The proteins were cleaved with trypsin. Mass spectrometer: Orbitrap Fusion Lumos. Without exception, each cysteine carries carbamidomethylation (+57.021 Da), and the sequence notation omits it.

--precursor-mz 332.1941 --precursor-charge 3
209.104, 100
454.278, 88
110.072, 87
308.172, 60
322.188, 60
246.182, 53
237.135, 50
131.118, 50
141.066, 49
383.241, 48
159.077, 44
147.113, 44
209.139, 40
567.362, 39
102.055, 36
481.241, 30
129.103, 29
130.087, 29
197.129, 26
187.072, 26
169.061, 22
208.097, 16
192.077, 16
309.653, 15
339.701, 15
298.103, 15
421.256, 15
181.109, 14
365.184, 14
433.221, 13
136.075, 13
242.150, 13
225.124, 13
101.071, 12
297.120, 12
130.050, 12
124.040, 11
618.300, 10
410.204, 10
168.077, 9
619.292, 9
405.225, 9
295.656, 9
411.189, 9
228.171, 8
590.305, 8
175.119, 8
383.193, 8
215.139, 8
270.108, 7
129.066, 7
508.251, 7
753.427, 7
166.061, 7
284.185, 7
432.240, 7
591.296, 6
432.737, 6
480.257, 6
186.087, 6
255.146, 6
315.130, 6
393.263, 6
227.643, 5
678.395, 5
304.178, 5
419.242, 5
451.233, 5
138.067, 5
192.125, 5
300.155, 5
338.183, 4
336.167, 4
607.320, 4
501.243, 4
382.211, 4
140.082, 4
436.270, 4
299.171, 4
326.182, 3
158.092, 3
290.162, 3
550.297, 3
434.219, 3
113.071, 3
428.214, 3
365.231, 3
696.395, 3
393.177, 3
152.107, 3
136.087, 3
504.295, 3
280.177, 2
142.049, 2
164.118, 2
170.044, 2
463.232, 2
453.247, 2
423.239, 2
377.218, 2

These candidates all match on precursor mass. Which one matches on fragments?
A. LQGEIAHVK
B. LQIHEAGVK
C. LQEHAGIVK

Option A.

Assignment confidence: 0.99
Identified fragments:
imm Q	101.071
imm E	102.055
imm H	110.072
y1-H2O	129.103
y1-NH3	130.087
y1	147.113
y3 2+	192.125
b2-NH3	225.124
y4 2+	227.643
y2-H2O	228.171
b2	242.150
y2	246.182
y5 2+	284.185
internal QGE-H2O	297.120
b3	299.171
internal GEI	300.155
internal AHV	308.172
internal QGE	315.130
internal IAH	322.188
y6-H2O 2+	339.701
y3-H2O	365.231
y7 2+	377.218
y3	383.241
b4-H2O	410.204
b4-NH3	411.189
internal IAHV	421.256
b4	428.214
y8-H2O 2+	432.240
y8-NH3 2+	432.737
y4-H2O	436.270
internal EIAH	451.233
y4	454.278
y5	567.362
y6-H2O	678.395
y7	753.427